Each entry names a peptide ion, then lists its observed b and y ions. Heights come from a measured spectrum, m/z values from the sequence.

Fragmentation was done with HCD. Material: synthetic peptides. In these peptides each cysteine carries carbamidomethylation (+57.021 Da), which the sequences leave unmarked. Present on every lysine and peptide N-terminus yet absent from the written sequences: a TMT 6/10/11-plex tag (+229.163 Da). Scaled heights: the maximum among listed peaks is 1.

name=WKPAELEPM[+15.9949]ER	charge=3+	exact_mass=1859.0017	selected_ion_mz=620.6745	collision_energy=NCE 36
1312.767 <0.070> b7
1183.724 <0.020> b6
1087.509 <0.110> y9
1070.640 <0.030> b5
990.456 <0.030> y8
919.419 <0.020> y7
843.452 <0.050> b10^2+
790.376 <0.040> y6
778.931 <0.030> b9^2+
773.507 <0.060> b2
722.887 <0.070> y10^2+
705.413 <0.090> b8^2+
677.292 <0.020> y5
656.887 <1.000> b7^2+
592.366 <0.330> b6^2+
548.250 <0.150> y4
535.824 <0.520> b5^2+
471.302 <0.110> b4^2+
435.784 <0.010> b3^2+
416.250 <0.160> b1
387.257 <0.480> b2^2+
304.162 <0.070> y2
175.119 <0.400> y1

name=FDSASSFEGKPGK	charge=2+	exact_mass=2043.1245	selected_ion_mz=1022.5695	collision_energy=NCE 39
1514.789 <0.060> b10
1220.740 <0.030> y7
1157.531 <0.090> b9
1100.510 <0.090> b8
1073.672 <0.050> y6
971.467 <0.050> b7
887.608 <0.040> y4
834.935 <0.030> b12^2+
824.399 <0.100> b6
776.940 <0.090> y11^2+
757.898 <0.100> b10^2+
737.367 <0.130> b5
697.906 <0.050> y9^2+
650.335 <0.120> b4
579.298 <0.160> b3
530.350 <1.000> y3
492.266 <0.560> b2
433.297 <0.060> y2
377.239 <0.110> b1
376.276 <0.240> y1

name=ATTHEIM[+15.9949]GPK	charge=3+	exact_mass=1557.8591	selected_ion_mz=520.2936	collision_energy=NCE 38
882.488 <0.020> b6
790.469 <0.040> y5
769.404 <0.140> b5
677.385 <0.130> y4
640.362 <0.170> b4
543.776 <0.020> b8^2+
530.350 <0.550> y3
515.265 <0.070> b7^2+
503.303 <0.410> b3
473.328 <0.310> y2
441.748 <0.140> b6^2+
402.255 <0.070> b2
395.738 <0.010> y5^2+
385.206 <1.000> b5^2+
376.276 <0.170> y1
339.196 <0.030> y4^2+
320.684 <0.650> b4^2+
301.207 <0.020> b1
237.168 <0.070> y2^2+

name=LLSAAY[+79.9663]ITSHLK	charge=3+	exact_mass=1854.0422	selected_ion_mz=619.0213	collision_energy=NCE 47
1041.558 <0.030> b7
928.474 <0.220> b6
927.582 <0.020> y6
814.498 <0.090> y5
713.451 <0.130> y4
685.445 <0.910> b5
626.419 <0.220> y3
614.407 <0.760> b4
543.370 <0.520> b3
489.360 <0.940> y2
456.338 <0.330> b2
407.753 <0.020> y5^2+
376.276 <1.000> y1
357.229 <0.040> y4^2+
343.254 <0.480> b1
313.713 <0.140> y3^2+